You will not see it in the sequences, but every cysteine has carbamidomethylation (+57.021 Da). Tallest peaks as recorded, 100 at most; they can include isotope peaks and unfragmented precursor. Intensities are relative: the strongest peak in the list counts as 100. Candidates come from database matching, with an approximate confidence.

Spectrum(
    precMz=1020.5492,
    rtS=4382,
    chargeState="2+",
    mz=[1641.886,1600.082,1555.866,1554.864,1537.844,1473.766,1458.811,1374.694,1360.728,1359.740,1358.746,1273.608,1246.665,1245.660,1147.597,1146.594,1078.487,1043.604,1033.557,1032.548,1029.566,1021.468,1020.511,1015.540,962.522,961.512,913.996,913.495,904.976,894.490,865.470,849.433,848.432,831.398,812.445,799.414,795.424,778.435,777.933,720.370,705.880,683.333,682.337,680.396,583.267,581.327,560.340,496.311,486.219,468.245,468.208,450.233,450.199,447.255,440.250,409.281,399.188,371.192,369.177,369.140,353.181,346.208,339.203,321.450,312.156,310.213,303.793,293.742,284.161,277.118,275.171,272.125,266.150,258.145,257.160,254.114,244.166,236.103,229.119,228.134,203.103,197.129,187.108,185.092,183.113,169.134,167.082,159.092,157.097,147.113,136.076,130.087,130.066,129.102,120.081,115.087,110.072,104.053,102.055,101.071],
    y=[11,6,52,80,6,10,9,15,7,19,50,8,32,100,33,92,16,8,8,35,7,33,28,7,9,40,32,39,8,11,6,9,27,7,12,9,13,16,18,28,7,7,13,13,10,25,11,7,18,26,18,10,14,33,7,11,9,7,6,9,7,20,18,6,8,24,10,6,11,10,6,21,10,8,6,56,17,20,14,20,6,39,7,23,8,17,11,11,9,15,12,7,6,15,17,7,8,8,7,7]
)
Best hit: VDPSSPVIVNALQCITAQK
Probability: 0.99
Modifications: only the fixed ones | Calculated mass: 2039.0721 Da | Error: +5.7 ppm | Intensity explained: 73% | Cleavages seen: 17 of 18 | Protein: C3 and PZP-like alpha-2-macroglobulin domain-containing protein 8 (LOC116306501, A0A6P8J4K2) | Location: 1201-1219
Explained peaks: 101.071 Imm-Q, 129.102 y1-H2O, 130.087 y1-NH3, 147.113 y1, 157.097 internal PS-CO, 167.082 internal PS-H2O, 169.134 internal PV-CO, 185.092 internal PS, 187.108 a2, 197.129 internal PV, 254.114 internal PSS-H2O, 257.160 y2-H2O, 258.145 y2-NH3, 272.125 internal PSS, 275.171 y2, 284.161 a3, 310.213 internal PVI, 312.156 b3, 346.208 y3, 369.177 internal PSSP, 371.192 a4, 399.188 b4, 409.281 internal PVIV, 447.255 y4, 468.208 b5-H2O, 468.245 internal PSSPV, 486.219 b5, 560.340 y5, 581.327 internal PSSPVI, 583.267 b6, 682.337 b7, 720.370 y6, 777.933 y14++, 778.435 y14++ M+1, 795.424 b8, 812.445 y15-H2O++, 831.398 y7-NH3, 848.432 y7, 849.433 y7 M+1, 894.490 b9, 904.976 y17-NH3++, 913.495 y17++, 913.996 y17++ M+1, 961.512 y8, 962.522 y8 M+1, 1032.548 y9, 1033.557 y9 M+1, 1146.594 y10, 1147.597 y10 M+1, 1245.660 y11, 1246.665 y11 M+1, 1358.746 y12, 1359.740 y12 M+1, 1537.844 y14-NH3, 1554.864 y14, 1555.866 y14 M+1, 1641.886 y15

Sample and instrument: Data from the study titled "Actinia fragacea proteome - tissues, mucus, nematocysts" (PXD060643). Derived from Actinia fragacea. Sample details: extract: SDT buffer protein extract, trypsin digest. The proteins were cleaved with trypsin. Instrument: Q Exactive HF; fragmentation: HCD.